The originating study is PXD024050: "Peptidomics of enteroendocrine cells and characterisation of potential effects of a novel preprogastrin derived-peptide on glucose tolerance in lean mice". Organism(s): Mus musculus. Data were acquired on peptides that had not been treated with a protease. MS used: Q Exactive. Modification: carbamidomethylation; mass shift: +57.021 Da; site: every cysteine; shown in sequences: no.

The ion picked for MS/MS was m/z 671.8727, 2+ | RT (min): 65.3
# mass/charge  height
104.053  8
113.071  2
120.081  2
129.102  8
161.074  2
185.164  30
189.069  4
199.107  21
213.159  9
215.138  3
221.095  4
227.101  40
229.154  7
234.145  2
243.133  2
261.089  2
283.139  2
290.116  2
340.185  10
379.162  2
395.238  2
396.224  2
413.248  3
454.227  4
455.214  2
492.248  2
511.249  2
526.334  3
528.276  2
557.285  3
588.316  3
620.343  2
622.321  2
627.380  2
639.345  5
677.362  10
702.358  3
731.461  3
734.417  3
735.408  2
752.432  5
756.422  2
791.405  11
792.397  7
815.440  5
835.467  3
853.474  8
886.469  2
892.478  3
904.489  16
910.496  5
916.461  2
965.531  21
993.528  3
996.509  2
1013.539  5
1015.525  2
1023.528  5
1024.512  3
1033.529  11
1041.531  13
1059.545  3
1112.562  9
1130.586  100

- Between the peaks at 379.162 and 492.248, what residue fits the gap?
  The gap amounts to 113.086; the matching residue is leucine or isoleucine (L/I) at residue mass 113.084.

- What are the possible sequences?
  1. VIPELNGKLTGMA, probability 0.99

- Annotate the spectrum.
  1130.586 y11, 227.101 int PE, 185.164 a2, 199.107 int PE-CO, 904.489 y9, 791.405 y8, 1033.529 y10, 677.362 y7, 340.185 int IPE, 213.159 b2, 104.053 immonium M, 639.345 int PELNGK, 221.095 y2, 189.069 int GM, 454.227 int PELN, 413.248 int LNGK, 215.138 int LT, 557.285 y11-NH3 2+, 161.074 int GM-CO, 620.343 y6, 243.133 int EL, 492.248 y5, 1015.525 y10-H2O, 290.116 int TGM, 379.162 y4, 511.249 int PELNG

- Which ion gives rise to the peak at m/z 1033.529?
  m/z 1033.529: y10, the last 10 residues (ELNGKLTGMA), charge 1+.

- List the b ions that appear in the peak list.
  b2.

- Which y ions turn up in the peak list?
  y2, y4, y5, y6, y7, y8, y9, y10 and y11.

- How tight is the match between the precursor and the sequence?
  Expected m/z 671.8736; deviation -1.3 ppm.